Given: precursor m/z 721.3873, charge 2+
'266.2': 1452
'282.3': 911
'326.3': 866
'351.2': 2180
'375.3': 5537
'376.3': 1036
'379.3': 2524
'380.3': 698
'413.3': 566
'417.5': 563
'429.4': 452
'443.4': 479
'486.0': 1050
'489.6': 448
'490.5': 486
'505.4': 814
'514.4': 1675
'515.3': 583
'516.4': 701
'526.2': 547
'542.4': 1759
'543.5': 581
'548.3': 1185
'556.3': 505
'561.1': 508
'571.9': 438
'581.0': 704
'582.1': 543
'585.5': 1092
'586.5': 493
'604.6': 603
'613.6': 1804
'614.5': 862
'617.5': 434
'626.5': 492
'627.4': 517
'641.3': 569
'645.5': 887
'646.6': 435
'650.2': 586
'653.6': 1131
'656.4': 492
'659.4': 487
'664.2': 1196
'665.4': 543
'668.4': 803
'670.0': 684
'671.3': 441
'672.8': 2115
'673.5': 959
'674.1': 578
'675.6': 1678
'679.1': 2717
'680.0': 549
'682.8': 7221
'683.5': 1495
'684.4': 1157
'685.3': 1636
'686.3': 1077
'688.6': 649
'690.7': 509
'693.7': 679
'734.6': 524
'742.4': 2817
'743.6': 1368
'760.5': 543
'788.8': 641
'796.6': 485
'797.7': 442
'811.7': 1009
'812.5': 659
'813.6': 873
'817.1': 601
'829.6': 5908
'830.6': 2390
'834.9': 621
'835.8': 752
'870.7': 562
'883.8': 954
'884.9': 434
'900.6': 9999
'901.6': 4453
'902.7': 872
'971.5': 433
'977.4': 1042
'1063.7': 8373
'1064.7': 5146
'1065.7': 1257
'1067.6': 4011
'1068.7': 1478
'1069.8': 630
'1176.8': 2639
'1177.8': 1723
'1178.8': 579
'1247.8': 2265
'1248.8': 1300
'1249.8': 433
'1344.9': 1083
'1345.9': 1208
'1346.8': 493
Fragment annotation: 375.3 [y_3+ +SLR] | 490.5 [y_4+ +D] | 829.6 [y_7+ +EPL] | 900.6 [y_8+ +A] | 1063.7 [y_9+ +Y] | 1176.8 [y_10+ +L] | 1247.8 [y_11+ +A] | 1344.9 [y_12+ +P] | 266.2 [b_3+ +PPA] | 379.3 [b_4+ +L] | 542.4 [b_5+ +Y] | 613.6 [b_6+ +A] | 742.4 [b_7+ +E] | 1067.6 [b_10+ +PLD] | 683.5 [y_6-NH3+] | 514.4 [a_5+] | 376.3 [y_3+ 13C] | 380.3 [b_4+ 13C] | 543.5 [b_5+ 13C] | 614.5 [b_6+ 13C] | 743.6 [b_7+ 13C] | 830.6 [y_7+ 13C] | 901.6 [y_8+ 13C] | 1064.7 [y_9+ 13C] | 1068.7 [b_10+ 13C] | 1177.8 [y_10+ 13C] | 1248.8 [y_11+ 13C]
Putative IDs:
* PPALYAEPLDSLR (0.99)
Mods: none; Explained intensity: 54%; Protein match: Docking protein 1 (DOK1, Q99704); Taxon: Homo sapiens; Cleavage: one end was not made by the enzyme

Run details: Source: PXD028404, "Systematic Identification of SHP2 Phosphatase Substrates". The sample analysed here came from Homo sapiens. The sample: strain: HEK293 SHP2 knockout; material: cells; genotype: wild-type SHP2; treatment: EGF. Protein digestion was performed with trypsin. Run on LTQ Orbitrap Velos, fragmented with CID. Fragment tolerance: 0.5 m/z.